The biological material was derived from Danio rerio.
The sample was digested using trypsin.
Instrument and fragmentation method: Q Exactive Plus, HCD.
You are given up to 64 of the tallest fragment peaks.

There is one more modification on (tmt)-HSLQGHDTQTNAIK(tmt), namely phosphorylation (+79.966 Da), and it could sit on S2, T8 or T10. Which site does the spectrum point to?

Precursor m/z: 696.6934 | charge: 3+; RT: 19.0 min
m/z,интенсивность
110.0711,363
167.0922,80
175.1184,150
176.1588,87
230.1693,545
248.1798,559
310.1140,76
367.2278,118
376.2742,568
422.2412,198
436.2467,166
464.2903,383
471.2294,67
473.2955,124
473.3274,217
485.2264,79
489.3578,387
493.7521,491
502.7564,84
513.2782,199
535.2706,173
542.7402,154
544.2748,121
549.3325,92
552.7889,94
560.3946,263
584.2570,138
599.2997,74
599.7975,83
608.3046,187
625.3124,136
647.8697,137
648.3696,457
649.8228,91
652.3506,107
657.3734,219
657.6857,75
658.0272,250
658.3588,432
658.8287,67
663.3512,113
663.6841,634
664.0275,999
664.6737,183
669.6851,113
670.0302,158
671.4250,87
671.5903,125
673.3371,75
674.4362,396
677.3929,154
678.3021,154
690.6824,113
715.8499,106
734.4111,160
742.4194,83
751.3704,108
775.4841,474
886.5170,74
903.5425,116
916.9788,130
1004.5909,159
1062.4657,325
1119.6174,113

b_7 2+ at 542.7402, y_7 at 1004.5909 and y_8 at 1119.6174 will fit S2 but will not fit T8. Take b_7 2+ at 542.7402, y_5 at 775.4841 and y_7 at 1004.5909: this evidence fits S2 and not T10. S2 is the modified position, so the peptide reads (tmt)-HS(ph)LQGHDTQTNAIK(tmt).

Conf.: almost certain
Peak assignments:
precursor-H3PO4 3+ 664.0275
y_1 376.2742
intact tag 230.1693
b_7-H3PO4 2+ 493.7521
y_5 775.4841
y_4 674.4362
y_2 489.3578
immonium H 110.0711
y_3 560.3946
b_9-H3PO4 2+ 608.3046
b_2-H3PO4 436.2467
b_5-H3PO4 734.4111
y_7 1004.5909
b_4-H3PO4 677.3929
b_7 2+ 542.7402
b_8-H2O 2+ 584.2570
b_8-H3PO4 2+ 544.2748
b_1 367.2278
y_6 903.5425
y_8 1119.6174
precursor-H2O 3+ 690.6824
b_12-H3PO4 2+ 751.3704
b_11-H3PO4 2+ 715.8499
b_3-H3PO4 549.3325
b_6 2+ 485.2264
internal GHD 310.1140
y_6-NH3 886.5170
b_10-H3PO4 2+ 658.8287